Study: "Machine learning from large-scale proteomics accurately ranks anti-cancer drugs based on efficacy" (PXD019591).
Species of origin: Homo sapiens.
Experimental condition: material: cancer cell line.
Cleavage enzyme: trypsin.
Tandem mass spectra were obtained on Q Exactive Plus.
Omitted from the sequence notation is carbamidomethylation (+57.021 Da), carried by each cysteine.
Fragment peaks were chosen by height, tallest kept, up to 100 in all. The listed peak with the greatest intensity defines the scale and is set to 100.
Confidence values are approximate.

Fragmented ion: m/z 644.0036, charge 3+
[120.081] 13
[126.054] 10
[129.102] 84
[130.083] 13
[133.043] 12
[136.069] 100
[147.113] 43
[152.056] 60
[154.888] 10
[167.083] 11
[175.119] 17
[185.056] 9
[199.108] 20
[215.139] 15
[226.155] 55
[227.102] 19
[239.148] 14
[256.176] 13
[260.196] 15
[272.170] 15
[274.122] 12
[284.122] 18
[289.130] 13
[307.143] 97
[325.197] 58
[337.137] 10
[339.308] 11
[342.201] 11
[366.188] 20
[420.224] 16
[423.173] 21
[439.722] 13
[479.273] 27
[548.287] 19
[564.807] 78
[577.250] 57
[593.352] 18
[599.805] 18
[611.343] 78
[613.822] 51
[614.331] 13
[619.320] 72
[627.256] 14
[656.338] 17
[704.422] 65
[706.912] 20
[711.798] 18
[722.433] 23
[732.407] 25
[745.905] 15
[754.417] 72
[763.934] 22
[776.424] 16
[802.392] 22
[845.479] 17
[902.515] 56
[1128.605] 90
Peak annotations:
147.11  y1
307.14  y2
420.22  y3
548.29  y4
619.32  y5
732.41  y6
845.48  y7
902.52  y8
1128.61  y10
564.81  y10++
754.42  y14++
256.18  b2
423.17  b3
577.25  b5
289.13  b5++
802.39  b7
599.81  b11++
656.34  b12++
129.10  y1-H2O
745.91  y14-NH3++
239.15  b2-NH3
120.08  b2-NH3++
325.20  b3-H3PO4
479.27  b5-H3PO4
704.42  b7-H3PO4
706.91  b14-H3PO4++
611.34  precursor-H3PO4+++
199.11  int PE-CO
226.16  int PK
227.10  int PE
274.12  int LC
284.12  int PEG
133.04  Imm-C(cam)
Best hit: VRS[Phospho]PGPKPEGLLAQLCK
Confidence: 0.99
Elemental formula: C81H141N24O26PS
Calculated monoisotopic mass: 1928.9907 Da
Share of listed intensity explained: 71%
Backbone bonds with an ion: 12 of 16
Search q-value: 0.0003
Protein: Centrosome-associated protein 350 (CEP350, Q5VT06)
Position in protein: 937-953
Order taken from the database: V1-R2, P4-G5, P6-K7, P8-E9